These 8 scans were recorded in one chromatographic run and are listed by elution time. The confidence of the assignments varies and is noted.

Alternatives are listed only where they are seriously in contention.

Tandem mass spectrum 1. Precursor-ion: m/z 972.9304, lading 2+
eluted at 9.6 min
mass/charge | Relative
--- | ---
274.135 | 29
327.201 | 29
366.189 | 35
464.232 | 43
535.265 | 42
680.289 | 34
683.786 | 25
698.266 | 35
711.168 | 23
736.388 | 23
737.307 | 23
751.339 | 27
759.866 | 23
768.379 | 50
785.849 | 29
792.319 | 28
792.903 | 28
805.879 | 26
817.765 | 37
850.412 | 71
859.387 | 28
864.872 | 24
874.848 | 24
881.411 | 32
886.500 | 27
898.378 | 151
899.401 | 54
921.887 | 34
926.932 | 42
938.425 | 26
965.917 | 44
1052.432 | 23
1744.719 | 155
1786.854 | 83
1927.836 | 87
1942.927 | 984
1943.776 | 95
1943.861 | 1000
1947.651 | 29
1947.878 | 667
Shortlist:
  YLASVDMDGC[+57.0215]PEEFRR (tentative, 60%)
Annotation:
736.39 y5

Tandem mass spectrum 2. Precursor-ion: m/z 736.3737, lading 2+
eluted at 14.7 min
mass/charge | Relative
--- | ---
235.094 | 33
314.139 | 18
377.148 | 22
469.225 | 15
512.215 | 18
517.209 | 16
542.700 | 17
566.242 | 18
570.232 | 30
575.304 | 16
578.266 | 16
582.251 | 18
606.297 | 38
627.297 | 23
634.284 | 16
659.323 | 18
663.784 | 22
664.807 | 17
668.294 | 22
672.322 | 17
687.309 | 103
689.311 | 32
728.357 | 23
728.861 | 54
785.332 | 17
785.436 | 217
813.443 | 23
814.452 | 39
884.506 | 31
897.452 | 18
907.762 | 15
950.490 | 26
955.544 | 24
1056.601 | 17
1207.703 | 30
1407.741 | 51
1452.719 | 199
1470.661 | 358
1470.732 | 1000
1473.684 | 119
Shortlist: none found

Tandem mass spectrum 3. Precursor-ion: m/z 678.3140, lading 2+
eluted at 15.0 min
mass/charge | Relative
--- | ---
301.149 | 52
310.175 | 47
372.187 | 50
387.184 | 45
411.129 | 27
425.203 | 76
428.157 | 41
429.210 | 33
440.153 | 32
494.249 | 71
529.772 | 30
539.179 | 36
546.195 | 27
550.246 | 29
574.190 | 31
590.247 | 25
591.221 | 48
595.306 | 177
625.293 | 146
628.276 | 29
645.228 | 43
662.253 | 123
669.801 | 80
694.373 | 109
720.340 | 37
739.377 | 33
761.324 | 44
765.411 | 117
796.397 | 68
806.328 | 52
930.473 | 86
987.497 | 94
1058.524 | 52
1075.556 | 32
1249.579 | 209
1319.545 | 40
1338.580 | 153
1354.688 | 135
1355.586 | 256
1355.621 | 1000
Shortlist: none found

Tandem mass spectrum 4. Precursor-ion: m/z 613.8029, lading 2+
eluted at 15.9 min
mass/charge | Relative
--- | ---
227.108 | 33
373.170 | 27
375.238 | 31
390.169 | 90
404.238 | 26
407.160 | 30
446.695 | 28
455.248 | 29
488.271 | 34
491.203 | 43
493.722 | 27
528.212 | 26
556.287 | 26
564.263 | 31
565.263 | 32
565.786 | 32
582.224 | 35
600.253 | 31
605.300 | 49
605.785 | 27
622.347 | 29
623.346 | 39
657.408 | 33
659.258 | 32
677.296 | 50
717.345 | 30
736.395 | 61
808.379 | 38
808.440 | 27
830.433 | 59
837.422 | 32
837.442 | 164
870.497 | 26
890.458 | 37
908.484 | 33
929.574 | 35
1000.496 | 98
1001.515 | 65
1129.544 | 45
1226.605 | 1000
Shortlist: no peptide assigned

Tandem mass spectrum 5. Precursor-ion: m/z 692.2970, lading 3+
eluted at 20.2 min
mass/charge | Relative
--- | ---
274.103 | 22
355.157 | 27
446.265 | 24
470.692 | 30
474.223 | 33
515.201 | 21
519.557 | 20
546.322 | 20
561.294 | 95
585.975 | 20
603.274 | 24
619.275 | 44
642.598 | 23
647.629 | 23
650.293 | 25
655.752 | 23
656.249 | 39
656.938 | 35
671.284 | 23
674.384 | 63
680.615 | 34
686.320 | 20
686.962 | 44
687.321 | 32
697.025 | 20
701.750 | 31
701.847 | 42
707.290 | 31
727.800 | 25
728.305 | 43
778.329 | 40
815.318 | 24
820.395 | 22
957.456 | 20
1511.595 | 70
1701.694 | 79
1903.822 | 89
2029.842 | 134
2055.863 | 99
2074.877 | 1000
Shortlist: unknown

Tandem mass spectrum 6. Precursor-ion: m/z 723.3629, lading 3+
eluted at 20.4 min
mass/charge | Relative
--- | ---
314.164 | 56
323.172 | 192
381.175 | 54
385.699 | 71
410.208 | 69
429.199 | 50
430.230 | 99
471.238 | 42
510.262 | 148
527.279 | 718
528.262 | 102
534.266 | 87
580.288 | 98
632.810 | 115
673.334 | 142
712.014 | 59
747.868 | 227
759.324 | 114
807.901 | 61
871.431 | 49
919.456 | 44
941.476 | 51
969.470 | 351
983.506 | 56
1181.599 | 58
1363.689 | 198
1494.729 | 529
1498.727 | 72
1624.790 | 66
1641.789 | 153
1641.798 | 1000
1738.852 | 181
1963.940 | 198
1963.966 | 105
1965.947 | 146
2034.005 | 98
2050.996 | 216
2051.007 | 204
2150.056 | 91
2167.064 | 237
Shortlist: not identified

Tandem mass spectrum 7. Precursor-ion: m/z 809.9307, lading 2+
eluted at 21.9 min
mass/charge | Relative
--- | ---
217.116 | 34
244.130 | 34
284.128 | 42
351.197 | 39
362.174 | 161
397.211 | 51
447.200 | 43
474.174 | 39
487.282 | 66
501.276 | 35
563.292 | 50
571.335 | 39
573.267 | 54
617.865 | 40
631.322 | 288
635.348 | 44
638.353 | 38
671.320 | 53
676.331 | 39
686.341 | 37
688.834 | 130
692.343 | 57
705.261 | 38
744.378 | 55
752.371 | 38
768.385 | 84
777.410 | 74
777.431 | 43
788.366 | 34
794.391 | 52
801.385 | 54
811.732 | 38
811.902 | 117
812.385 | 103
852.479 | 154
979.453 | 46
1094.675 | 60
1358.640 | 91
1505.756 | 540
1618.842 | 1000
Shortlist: no peptide assigned

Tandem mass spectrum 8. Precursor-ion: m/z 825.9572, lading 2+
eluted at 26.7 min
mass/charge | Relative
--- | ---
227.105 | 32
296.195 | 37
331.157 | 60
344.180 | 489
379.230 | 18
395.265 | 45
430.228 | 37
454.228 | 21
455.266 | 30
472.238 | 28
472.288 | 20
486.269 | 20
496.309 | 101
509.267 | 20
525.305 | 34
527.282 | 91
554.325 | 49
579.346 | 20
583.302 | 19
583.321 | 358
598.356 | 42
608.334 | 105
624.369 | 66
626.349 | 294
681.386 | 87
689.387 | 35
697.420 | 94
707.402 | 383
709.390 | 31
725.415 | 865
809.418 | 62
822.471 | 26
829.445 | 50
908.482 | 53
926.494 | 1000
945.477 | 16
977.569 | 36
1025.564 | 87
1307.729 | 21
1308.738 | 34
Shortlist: no peptide assigned

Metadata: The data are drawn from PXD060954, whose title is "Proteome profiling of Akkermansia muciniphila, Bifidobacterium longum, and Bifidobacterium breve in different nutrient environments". Species: Akkermansia muciniphila ATCC BAA-835. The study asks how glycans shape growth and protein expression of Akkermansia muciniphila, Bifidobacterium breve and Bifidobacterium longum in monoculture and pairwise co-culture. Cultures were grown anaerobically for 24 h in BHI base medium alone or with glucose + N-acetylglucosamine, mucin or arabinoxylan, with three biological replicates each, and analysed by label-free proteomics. Sample details: strain: ATCC BAA-835; treatment: monoculture; medium: BHI base medium; material: cell pellet; time: 24 h. Peptides were generated by digestion with trypsin. Measured on timsTOF Pro.